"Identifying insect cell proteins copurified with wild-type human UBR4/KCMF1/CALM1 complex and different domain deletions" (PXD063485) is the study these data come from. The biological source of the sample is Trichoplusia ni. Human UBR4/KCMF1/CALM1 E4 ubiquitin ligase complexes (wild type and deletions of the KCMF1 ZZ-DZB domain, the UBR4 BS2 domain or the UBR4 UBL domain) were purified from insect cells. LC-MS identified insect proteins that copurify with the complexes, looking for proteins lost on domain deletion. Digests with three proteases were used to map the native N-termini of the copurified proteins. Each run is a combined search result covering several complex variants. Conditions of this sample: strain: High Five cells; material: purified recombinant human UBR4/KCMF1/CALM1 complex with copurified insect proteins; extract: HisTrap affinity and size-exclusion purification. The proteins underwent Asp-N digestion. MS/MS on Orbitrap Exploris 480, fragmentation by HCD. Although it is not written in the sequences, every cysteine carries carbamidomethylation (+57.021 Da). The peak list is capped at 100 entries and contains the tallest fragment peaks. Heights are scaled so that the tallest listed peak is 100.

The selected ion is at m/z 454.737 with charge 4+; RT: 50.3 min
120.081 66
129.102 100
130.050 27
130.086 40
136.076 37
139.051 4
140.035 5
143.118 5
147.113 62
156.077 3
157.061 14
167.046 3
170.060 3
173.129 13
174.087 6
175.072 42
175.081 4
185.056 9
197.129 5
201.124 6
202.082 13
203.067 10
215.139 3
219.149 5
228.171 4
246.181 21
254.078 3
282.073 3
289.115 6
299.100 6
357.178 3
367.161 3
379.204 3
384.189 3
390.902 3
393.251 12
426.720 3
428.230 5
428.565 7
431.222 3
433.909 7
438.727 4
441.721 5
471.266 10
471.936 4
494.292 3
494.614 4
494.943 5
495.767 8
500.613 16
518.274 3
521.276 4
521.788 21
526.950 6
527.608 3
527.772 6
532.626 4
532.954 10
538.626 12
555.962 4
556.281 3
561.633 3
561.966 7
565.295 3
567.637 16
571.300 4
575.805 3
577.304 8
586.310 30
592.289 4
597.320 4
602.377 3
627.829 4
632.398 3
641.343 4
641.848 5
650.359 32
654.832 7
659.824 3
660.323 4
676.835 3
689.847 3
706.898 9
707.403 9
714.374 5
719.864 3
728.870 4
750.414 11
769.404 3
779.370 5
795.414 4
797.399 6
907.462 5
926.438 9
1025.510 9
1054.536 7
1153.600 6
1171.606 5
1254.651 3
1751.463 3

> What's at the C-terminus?
K = lysine.

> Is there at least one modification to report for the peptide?
No modifications to list.

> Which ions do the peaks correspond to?
120.081: Imm-F
129.102: y_1-H2O
130.086: y_1-NH3
136.076: Imm-Y
147.113: y_1
173.129: internal-SL-CO
174.087: internal-SN-CO
175.072: a_2
185.056: b_2-H2O
197.129: y_3 2+
201.124: internal-SL
202.082: internal-SN
203.067: b_2
228.171: y_2-H2O
246.181: y_2
289.115: a_3
299.100: b_3-H2O
393.251: y_3
433.909: y_11 3+
471.266: y_8 2+
500.613: y_13 3+
521.788: y_9 2+
538.626: y_14 3+
567.637: y_15 3+
577.304: y_10-H2O 2+
586.310: y_10 2+
641.848: y_11-NH3 2+
650.359: y_11 2+
706.898: y_12 2+
707.403: y_12 2+ 13C
750.414: y_13 2+
1153.600: y_10-H2O
1171.606: y_10

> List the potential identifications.
#1 DSNSLKETARGTYFVK (confidence 0.99)

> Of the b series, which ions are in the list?
b2.

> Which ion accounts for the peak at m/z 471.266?
The ion y_8 2+ accounts for m/z 471.266: the last 8 residues (ARGTYFVK), charge 2+.